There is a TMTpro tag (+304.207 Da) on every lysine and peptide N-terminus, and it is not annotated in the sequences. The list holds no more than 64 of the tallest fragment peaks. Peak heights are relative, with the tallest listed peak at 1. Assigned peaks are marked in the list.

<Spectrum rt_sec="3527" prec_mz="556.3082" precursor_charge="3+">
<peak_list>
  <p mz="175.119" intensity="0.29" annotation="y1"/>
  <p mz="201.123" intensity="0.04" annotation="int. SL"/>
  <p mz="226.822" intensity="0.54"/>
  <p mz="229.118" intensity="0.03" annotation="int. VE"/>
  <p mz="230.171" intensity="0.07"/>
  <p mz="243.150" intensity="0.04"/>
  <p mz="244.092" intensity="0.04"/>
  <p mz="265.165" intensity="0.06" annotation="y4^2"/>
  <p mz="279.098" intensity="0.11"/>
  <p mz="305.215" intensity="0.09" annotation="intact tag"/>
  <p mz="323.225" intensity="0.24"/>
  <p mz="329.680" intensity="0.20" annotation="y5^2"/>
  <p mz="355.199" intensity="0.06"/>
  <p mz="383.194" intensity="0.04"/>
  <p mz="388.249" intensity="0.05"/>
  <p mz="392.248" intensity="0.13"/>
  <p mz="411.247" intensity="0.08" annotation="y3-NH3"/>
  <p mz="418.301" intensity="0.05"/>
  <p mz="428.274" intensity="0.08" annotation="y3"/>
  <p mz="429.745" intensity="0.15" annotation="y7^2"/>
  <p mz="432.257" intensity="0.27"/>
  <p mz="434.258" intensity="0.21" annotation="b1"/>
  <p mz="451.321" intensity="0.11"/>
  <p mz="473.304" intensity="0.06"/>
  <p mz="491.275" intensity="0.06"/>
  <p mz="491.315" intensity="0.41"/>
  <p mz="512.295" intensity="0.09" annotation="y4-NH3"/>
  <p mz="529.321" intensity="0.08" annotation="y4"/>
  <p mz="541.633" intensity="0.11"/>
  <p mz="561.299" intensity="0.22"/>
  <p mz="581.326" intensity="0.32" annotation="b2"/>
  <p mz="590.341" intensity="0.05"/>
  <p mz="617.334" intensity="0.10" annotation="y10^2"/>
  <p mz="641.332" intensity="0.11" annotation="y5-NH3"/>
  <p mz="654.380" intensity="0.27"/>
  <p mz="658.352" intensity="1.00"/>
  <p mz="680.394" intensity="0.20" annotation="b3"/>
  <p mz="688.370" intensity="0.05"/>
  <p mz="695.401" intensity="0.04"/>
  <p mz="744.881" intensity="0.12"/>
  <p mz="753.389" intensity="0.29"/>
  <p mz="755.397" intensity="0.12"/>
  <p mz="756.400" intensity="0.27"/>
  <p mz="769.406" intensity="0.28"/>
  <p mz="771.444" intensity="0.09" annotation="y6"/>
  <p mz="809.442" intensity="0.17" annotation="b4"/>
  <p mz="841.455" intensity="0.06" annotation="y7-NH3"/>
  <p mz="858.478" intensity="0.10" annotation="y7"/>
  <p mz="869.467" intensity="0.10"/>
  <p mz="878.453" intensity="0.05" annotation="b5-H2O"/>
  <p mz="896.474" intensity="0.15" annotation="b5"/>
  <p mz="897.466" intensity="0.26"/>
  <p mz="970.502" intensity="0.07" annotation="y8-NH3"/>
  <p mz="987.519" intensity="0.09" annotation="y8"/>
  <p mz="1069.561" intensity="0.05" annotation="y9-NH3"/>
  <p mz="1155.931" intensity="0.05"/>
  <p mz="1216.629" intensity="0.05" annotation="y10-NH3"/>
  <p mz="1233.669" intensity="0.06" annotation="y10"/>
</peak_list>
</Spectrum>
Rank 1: EFVESLETPRR
Certainty: 0.99
Other possibilities: n/a
PTMs: only the fixed ones
Error: +1.0 ppm
Matched intensity: 36%
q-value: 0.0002
Order taken from the database: P9-R10

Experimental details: Digestion of the proteins employed trypsin. What were the spectra measured on? Orbitrap Fusion Lumos.